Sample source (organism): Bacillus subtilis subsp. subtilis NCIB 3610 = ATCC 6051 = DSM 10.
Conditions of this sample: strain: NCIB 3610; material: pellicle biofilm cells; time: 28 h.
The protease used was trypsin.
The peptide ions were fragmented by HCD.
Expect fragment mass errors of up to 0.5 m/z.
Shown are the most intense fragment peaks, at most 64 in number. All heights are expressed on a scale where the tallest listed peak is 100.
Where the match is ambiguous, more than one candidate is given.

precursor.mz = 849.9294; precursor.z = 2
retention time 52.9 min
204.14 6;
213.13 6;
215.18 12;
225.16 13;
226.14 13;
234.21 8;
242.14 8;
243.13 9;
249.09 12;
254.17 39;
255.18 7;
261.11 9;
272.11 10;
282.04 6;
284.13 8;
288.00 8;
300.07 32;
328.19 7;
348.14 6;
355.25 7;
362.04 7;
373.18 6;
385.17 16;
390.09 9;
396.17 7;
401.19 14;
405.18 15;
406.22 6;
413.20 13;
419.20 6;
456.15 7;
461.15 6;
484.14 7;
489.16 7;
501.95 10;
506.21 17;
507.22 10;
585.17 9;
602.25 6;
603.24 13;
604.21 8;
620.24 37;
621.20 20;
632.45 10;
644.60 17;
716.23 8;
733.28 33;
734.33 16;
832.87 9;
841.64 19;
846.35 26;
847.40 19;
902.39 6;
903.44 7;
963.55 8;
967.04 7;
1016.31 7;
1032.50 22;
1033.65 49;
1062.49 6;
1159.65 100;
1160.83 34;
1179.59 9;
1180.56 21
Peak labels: y2 +SK 234.21, y3 +N 348.14, y4 +G 405.18, y5 +T 506.21, y6 +N 620.24, y7 +I 733.28, y8 +L 846.35, y9 +W 1032.50, y10 +F 1179.59, b3 +GTI 272.11, b4 +M[Oxidation] 419.20, y5-NH3 489.16, y6-H2O 602.25, y6-NH3 603.24, y7-NH3 716.23, b3-H2O 254.17, b4-H2O 401.19, b9-NH3 1062.49, y4 isotope 406.22, y7 isotope 734.33
Possible sequences:
- GTIM[Oxidation]TFWLINTGNSK 99%
Bonds covered: 11 of 14
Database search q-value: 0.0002
Protein: Uncharacterized protein YybN (yybN, P37490)
Position in protein: 76-90
Residues the ladder does not order: G1-I3, S14-K15